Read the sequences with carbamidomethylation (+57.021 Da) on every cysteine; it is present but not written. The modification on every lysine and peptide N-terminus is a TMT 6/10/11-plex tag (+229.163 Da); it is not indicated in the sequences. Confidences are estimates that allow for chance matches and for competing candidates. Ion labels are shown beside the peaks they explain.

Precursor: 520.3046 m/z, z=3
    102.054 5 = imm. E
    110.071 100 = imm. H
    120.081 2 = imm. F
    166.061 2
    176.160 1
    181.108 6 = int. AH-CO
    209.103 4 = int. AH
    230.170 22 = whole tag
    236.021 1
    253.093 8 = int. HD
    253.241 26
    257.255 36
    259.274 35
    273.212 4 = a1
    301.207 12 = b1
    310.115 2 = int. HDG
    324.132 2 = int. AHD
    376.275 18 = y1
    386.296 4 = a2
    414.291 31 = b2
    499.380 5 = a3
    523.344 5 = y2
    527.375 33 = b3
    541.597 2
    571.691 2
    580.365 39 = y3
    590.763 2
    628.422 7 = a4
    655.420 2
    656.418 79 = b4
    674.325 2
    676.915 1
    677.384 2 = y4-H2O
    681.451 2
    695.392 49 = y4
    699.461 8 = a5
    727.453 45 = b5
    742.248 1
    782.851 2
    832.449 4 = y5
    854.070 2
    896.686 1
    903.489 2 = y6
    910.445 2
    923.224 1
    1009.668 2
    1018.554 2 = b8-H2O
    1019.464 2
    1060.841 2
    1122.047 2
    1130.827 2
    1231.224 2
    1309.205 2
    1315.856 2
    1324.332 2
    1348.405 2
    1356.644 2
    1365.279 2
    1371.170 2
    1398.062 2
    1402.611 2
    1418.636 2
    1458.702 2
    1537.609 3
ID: ALIEAHDGFK
Assignment confidence: 0.99
Alternative assignments: none in contention
PTMs: only the fixed ones
Mass error: -0.1 ppm
Bonds covered: 9 of 9
Protein: Spectrin alpha (MGAL_10B045158, A0A8B6D810)
Residues: 2085-2094
Species: Mytilus galloprovincialis
Measured neutral mass: 1557.892 Da
Order taken from the database: none

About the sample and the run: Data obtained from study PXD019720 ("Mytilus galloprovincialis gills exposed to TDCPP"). The biological material was derived from Mytilus galloprovincialis. Experimental condition: run type: fraction series; material: gills; mixed conditions: control, solvent control (acetone) and TDCPP 10 µg/L at 7 and 28 days; extract: high pH reversed-phase peptide fraction; fraction: fraction 4. The protease here was trypsin. Instrument | LTQ Orbitrap Elite.